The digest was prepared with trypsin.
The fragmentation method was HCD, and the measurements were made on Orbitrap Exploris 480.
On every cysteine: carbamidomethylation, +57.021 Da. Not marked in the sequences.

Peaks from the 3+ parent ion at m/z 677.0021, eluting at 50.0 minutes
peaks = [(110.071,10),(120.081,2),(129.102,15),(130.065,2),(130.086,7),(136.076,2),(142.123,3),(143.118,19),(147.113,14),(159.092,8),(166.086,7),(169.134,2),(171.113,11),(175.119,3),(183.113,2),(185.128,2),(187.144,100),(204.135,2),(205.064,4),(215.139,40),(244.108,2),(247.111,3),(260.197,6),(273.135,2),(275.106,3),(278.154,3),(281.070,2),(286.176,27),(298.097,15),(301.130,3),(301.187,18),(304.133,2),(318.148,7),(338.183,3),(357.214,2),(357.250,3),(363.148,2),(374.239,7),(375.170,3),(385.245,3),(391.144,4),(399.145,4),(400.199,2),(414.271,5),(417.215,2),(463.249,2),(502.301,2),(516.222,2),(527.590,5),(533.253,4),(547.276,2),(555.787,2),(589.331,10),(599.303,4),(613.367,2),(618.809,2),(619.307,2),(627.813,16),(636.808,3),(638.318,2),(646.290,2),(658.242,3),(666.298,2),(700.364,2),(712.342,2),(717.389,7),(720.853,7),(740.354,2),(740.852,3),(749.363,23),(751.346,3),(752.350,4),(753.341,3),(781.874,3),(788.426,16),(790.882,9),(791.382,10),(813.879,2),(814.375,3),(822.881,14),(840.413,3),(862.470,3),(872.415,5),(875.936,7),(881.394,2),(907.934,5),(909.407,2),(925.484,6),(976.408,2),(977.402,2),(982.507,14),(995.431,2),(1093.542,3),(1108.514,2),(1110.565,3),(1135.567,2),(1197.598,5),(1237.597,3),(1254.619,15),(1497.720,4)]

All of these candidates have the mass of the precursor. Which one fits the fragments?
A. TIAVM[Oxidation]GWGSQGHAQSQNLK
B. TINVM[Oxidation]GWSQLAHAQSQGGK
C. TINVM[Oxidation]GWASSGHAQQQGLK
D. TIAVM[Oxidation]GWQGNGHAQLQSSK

It's A: TIAVM[Oxidation]GWGSQGHAQSQNLK. The b and y ions that match come to 25 for A, 4 for B, 4 for C and 13 for D.

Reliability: 0.99
Peaks accounted for:
* 110.071 = immonium H
* 129.102 = y(1)-H2O
* 130.086 = y(1)-NH3
* 143.118 = int(AV-CO)
* 147.113 = y(1)
* 159.092 = immonium W
* 171.113 = int(AV)
* 185.128 = int(IA)
* 187.144 = a(2)
* 205.064 = int(M[Oxidation]G)
* 215.139 = b(2)
* 244.108 = int(GW)
* 247.111 = int(VM[Oxidation])
* 260.197 = y(2)
* 286.176 = b(3)
* 301.130 = int(GWG)
* 304.133 = int(VM[Oxidation]G)
* 318.148 = int(AVM[Oxidation])
* 357.214 = y(3)-NH3
* 357.250 = a(4)
* 374.239 = y(3)
* 375.170 = int(AVM[Oxidation]G)
* 385.245 = b(4)
* 391.144 = int(M[Oxidation]GW)
* 463.249 = y(8)(2+)
* 502.301 = y(4)
* 547.276 = y(10)-NH3(2+)
* 555.787 = y(10)(2+)
* 589.331 = y(5)
* 599.303 = y(11)(2+)
* 618.809 = y(12)-H2O(2+)
* 619.307 = y(12)-H2O(2+) iso1
* 627.813 = y(12)(2+)
* 700.364 = y(6)-NH3
* 712.342 = y(13)-NH3(2+)
* 717.389 = y(6)
* 720.853 = y(13)(2+)
* 740.354 = y(14)-H2O(2+)
* 740.852 = y(14)-NH3(2+)
* 749.363 = y(14)(2+)
* 788.426 = y(7)
* 790.882 = y(15)-CH4SO(2+)
* 791.382 = y(15)-CH4SO(2+) iso1
* 813.879 = y(15)-H2O(2+)
* 814.375 = y(15)-NH3(2+)
* 822.881 = y(15)(2+)
* 840.413 = y(16)-CH4SO(2+)
* 872.415 = y(16)(2+)
* 875.936 = y(17)-CH4SO(2+)
* 907.934 = y(17)(2+)
* 925.484 = y(8)
* 982.507 = y(9)
* 1093.542 = y(10)-NH3
* 1110.565 = y(10)
* 1197.598 = y(11)
* 1237.597 = y(12)-NH3
* 1254.619 = y(12)
* 1497.720 = y(14)